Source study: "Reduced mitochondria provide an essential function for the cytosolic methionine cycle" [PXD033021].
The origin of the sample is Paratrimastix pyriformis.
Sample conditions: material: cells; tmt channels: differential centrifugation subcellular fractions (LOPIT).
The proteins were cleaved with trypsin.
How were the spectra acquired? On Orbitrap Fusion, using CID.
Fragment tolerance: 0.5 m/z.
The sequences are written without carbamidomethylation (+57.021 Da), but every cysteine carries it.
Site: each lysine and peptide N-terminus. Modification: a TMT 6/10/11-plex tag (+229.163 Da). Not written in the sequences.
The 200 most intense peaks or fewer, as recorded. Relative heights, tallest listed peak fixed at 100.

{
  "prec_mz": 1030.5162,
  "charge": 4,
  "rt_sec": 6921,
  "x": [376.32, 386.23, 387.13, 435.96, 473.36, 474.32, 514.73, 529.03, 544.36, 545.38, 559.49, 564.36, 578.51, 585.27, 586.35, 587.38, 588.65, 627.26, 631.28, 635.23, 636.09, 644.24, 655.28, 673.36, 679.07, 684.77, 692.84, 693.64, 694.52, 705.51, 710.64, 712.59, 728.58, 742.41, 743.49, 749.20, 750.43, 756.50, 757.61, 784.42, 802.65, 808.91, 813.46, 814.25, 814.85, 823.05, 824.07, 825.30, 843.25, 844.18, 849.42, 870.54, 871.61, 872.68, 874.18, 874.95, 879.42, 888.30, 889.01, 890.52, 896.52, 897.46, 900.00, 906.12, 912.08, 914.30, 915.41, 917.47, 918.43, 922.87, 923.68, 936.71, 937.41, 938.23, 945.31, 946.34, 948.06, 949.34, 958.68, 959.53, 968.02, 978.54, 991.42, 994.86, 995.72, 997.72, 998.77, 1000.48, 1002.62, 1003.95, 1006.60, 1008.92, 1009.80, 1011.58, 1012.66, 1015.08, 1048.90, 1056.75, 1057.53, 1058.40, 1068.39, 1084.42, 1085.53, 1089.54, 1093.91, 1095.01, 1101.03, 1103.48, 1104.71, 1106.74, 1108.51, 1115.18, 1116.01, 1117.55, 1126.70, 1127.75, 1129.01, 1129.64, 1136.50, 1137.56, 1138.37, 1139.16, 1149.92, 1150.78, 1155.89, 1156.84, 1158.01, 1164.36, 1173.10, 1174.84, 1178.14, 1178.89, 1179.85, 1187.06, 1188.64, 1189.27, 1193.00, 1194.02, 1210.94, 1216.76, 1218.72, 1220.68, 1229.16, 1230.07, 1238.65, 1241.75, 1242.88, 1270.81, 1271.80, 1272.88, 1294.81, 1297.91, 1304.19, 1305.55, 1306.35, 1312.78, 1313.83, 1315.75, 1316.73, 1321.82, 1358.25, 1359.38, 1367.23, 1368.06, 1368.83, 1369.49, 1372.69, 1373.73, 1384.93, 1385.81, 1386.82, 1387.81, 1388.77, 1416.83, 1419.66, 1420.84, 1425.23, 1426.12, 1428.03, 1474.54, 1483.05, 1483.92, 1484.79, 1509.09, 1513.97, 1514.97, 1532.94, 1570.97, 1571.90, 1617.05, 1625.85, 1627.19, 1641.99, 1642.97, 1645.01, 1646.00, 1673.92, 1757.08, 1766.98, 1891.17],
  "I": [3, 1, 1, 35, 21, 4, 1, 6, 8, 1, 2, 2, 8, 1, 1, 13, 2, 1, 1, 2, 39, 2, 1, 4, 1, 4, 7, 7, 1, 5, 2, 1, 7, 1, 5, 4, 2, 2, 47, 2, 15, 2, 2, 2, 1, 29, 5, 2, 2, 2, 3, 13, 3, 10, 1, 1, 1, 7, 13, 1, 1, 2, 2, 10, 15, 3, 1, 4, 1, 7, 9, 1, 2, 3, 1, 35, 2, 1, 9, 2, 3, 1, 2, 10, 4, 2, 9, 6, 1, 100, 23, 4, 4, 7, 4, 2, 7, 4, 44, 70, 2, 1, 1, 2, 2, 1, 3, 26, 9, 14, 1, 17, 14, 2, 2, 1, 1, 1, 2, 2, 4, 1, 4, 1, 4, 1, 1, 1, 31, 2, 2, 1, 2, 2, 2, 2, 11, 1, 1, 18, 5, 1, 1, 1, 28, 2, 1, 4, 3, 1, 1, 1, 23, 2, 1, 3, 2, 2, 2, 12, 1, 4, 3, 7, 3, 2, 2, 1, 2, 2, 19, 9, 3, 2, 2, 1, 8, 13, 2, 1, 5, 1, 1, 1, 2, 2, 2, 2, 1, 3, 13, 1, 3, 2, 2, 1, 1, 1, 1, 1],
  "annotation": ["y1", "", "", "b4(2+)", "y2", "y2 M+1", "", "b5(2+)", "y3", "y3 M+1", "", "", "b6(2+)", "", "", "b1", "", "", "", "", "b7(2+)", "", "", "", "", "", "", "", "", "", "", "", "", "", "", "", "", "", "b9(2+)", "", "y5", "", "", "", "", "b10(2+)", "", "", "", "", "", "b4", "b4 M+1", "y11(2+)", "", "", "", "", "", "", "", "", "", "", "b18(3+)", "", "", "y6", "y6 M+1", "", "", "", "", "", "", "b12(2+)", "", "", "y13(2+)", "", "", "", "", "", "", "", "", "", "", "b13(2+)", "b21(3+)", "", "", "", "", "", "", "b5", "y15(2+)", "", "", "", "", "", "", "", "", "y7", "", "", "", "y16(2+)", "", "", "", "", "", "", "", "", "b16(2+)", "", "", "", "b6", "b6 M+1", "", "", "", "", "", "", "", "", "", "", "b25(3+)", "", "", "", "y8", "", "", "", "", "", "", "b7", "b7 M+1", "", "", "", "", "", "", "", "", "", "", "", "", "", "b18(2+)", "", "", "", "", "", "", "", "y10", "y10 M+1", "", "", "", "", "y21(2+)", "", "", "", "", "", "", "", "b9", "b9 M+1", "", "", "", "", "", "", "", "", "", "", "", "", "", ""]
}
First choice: KPADWVDNEMMDDPTATKPADWDEEAPK [very strong]
PTMs: only the fixed ones | Chemical formula: C170[13C]16H284N38[15N]4O58S2 | Calculated mass: 4118.0424 Da | Share of listed intensity explained: 50% | Cleavages seen: 20 of 27 | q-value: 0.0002 | Protein match: Calnexin (PAPYR_413, A0ABQ8UVM9) | Protein positions: 669-696 | Protein's organism: Paratrimastix pyriformis | Neutral mass: 4118.036 Da